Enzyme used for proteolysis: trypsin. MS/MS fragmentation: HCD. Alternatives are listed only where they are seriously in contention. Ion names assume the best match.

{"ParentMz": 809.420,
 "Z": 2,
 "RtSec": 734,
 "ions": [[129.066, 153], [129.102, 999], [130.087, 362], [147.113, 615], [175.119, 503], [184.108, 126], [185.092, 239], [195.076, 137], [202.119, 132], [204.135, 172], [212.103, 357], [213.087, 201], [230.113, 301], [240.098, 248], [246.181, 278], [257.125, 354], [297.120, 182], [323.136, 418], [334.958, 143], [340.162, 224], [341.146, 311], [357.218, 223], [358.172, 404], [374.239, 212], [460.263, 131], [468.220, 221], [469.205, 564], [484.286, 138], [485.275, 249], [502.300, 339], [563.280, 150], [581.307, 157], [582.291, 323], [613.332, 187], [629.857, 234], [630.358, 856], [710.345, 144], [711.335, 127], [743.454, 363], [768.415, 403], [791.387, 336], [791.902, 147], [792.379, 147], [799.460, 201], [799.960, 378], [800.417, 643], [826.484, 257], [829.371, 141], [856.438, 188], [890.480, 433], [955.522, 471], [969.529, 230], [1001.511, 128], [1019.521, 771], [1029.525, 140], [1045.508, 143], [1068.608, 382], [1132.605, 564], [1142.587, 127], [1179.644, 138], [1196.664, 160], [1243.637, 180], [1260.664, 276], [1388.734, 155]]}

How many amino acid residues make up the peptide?
The peptide has 13 residues.

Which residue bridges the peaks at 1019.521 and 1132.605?
The gap equals 113.084 and corresponds to leucine or isoleucine (L/I), which has a residue mass of 113.084.

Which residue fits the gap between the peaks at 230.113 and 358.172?
The gap is 128.059, which matches glutamine (Q), residue mass 128.059.

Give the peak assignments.
  129.102 y1-H2O
  130.087 y1-NH3
  147.113 y1
  202.119 a2
  212.103 b2-H2O
  213.087 b2-NH3
  230.113 b2
  246.181 y2
  257.125 int QQ
  340.162 b3-H2O
  341.146 b3-NH3
  357.218 y3-NH3
  358.172 b3
  374.239 y3
  468.220 b4-H2O
  469.205 b4-NH3
  484.286 y4-H2O
  485.275 y4-NH3
  502.300 y4
  581.307 b5-H2O
  582.291 b5-NH3
  613.332 y5-NH3
  630.358 y5
  710.345 b6-H2O
  711.335 b6-NH3
  800.417 p-H2O 2+
  826.484 y7-CH4SO
  890.480 y7
  955.522 y8-CH4SO
  1001.511 y8-H2O
  1019.521 y8
  1068.608 y9-CH4SO
  1132.605 y9
  1196.664 y10-CH4SO
  1243.637 y10-NH3
  1260.664 y10
  1388.734 y11

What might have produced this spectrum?
* QTQQLEM(+15.99)LQQQVK (prob. 0.99)

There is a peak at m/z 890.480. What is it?
The signal at m/z 890.480 corresponds to y7, namely the last 7 residues (MLQQQVK), charge 1+.

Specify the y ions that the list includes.
y1, y2, y3, y4, y5, y7, y8, y9, y10 and y11.

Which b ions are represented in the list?
b2 and b3.

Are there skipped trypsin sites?
None present.